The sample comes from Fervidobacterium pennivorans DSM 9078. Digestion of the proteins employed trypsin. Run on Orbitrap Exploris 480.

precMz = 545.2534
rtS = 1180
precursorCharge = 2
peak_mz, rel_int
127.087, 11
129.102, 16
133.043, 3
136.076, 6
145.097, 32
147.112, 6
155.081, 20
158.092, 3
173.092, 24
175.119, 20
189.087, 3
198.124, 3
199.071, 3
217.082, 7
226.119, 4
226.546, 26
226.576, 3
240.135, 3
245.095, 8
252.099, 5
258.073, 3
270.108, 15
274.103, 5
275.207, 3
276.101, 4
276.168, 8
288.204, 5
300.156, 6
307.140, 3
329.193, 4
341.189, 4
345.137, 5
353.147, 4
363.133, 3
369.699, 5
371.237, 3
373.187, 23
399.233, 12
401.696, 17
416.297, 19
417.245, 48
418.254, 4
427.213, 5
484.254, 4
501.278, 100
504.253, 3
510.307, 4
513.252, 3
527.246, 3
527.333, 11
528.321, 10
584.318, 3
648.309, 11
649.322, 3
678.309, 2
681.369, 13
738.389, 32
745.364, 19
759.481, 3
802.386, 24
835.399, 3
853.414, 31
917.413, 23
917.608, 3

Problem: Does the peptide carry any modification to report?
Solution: Yes. Modification entry: oxidation on M6.

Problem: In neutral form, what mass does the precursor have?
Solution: 1088.492 Da; that is (m/z − 1.00728) times 2.

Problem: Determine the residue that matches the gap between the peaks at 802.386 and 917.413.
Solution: The interval measures 115.027 and matches aspartate (D), residue mass 115.027.

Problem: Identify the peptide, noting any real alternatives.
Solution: {"ATDGPM[Oxidation]PQTR": 0.99}

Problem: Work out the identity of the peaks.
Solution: a2 145.10; b2-H2O 155.08; y1-NH3 158.09; b2 173.09; y1 175.12; internal TD-CO 189.09; internal PQ-CO 198.12; internal TD-H2O 199.07; internal TD 217.08; internal PQ 226.12; internal PM[Oxidation] 245.10; b3-H2O 270.11; internal TDG 274.10; y2 276.17; y6-CH4SO^2 341.19; b4 345.14; y7-CH4SO^2 369.70; y6^2 373.19; y7^2 401.70; y4-NH3 484.25; y4 501.28; p-CH4SO^2 513.25; y5-CH4SO 584.32; y5 648.31; y6-CH4SO 681.37; y7-CH4SO 738.39; y6 745.36; y7 802.39; y8-CH4SO 853.41; y8 917.41

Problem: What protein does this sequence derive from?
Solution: Elongation factor Tu (tuf, H9UD99), residues 108 to 117.

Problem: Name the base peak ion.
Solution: The ion y4 gives the peak at m/z 501.278; it corresponds to the last 4 residues (PQTR), charge 1+.

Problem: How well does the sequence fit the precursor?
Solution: The theoretical value, m/z 545.2533, yields a relative error of +0.2 ppm.

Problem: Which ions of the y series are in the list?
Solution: y1, y2, y4, y5, y6, y7 and y8.